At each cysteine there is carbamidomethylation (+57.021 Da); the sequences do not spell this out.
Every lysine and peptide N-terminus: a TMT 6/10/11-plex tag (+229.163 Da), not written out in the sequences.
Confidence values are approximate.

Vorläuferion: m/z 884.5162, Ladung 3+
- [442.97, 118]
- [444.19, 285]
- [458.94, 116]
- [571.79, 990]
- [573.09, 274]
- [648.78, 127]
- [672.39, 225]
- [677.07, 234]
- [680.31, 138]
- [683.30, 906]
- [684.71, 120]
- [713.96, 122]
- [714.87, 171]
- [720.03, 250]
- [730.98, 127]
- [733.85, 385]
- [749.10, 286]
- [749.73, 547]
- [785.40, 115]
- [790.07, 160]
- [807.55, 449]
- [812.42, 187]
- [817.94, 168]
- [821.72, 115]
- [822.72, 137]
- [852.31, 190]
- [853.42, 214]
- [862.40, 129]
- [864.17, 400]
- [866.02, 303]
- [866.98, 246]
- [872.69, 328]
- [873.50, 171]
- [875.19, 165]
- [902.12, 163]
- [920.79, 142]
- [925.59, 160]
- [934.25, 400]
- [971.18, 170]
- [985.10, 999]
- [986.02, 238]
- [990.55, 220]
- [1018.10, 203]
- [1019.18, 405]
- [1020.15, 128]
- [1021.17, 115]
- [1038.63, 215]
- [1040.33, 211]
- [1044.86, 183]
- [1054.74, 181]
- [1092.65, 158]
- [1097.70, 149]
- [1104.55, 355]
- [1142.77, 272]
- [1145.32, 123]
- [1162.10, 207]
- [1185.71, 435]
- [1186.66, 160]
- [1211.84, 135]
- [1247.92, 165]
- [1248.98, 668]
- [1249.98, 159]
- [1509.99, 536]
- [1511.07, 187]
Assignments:
y5	683.30
y6	812.42
y7	925.59
y8	1038.63
y9	1185.71
y13	1509.99
y14++	934.25
y15++	990.55
y16++	1040.33
y17++	1104.55
y18++	1162.10
b2	444.19
b4	672.39
b5	785.40
b6	1142.77
b6++	571.79
b10++	733.85
b11++	807.55
b12++	864.17
b13++	920.79
b14++	985.10
b16++	1097.70
y9 isotope	1186.66
y13 isotope	1511.07
Candidates:
  VDEVLKPGGIFILEPQPWR (secure)
Formula: C120[13C]8H201N27[15N]2O31
Theoretical neutral mass: 2650.5252 Da
Precursor mass error: +0.6 ppm
Matched intensity: 51%
Bond coverage: 12 of 18
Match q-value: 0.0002
Taxon: Paratrimastix pyriformis
Observed mass: 2650.527 Da

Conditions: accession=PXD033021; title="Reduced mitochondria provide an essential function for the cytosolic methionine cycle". Source species: Paratrimastix pyriformis. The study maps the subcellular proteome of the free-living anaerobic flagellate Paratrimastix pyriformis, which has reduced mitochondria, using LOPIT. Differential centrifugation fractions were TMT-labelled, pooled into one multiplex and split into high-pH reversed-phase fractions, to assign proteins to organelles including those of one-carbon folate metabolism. Conditions of this sample: material: cells; tmt channels: differential centrifugation subcellular fractions (LOPIT). Digestion was done with trypsin. Data were collected with CID fragmentation on Orbitrap Fusion. Expect fragment mass errors of up to 0.5 m/z.